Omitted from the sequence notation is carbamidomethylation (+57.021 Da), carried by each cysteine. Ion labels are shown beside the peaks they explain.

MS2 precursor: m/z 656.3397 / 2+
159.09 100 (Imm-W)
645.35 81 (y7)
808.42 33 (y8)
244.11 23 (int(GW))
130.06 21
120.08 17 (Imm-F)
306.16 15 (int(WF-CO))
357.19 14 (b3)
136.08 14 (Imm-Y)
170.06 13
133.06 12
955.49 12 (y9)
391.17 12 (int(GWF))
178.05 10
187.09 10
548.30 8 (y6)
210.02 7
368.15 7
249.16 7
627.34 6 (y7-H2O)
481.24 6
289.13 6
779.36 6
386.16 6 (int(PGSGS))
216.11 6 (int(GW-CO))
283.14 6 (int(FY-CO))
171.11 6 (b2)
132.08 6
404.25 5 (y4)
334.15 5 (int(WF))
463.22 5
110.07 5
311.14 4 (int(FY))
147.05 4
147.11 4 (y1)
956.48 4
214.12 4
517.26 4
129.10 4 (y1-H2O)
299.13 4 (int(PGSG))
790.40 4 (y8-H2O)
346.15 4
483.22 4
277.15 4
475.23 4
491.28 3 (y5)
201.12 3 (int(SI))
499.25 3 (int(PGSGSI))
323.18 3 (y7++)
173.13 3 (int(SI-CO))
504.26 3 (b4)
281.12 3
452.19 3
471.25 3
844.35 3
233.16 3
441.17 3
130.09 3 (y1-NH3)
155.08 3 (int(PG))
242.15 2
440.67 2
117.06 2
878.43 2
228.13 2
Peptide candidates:
#1 IGWFYPGSGSIK (prob. 0.99)
Modified residues: none
Calculated monoisotopic mass: 1310.6659 Da
Explained intensity: 70%
Observed mass: 1310.665 Da
Residues the ladder does not order: I1-G2, G9-I11

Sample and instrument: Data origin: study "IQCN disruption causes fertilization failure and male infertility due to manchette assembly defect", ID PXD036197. The material is from Mus musculus. Experimental condition: strain: C57BL/6J; material: testis; time: 8 weeks of age; extract: calmodulin immunoprecipitation eluate. Protease: trypsin. The measurements were made on Q Exactive HF. Where isotope peaks gave a fragment's charge, it was converted to its singly charged m/z.